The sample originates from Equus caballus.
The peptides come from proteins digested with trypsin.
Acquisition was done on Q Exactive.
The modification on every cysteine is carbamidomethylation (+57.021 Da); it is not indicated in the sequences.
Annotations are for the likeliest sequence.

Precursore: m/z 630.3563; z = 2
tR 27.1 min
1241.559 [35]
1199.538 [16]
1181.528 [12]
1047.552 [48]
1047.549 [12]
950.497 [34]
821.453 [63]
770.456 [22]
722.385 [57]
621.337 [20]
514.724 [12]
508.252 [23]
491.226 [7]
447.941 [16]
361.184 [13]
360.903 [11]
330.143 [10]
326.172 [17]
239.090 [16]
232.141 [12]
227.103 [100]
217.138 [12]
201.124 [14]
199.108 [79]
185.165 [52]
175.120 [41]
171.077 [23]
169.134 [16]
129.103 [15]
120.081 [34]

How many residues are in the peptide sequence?
Peptide length = 11 residues.

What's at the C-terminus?
Arginine, R.

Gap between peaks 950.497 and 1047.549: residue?
The separation is 97.052, consistent with proline (P) at residue mass 97.053.

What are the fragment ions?
175.120 y1 | 361.184 y3 | 508.252 y4 | 621.337 y5 | 722.385 y6 | 821.453 y7 | 950.497 y8 | 1047.549 y9 | 491.226 y4-NH3 | 185.165 a2 | 199.108 internal PE-CO | 201.124 internal VT | 227.103 internal PE | 326.172 internal VPE | 120.081 F immonium

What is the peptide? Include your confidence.
LVPEVTLFGER
Reliability: almost certain
Lower-ranked matches: n/a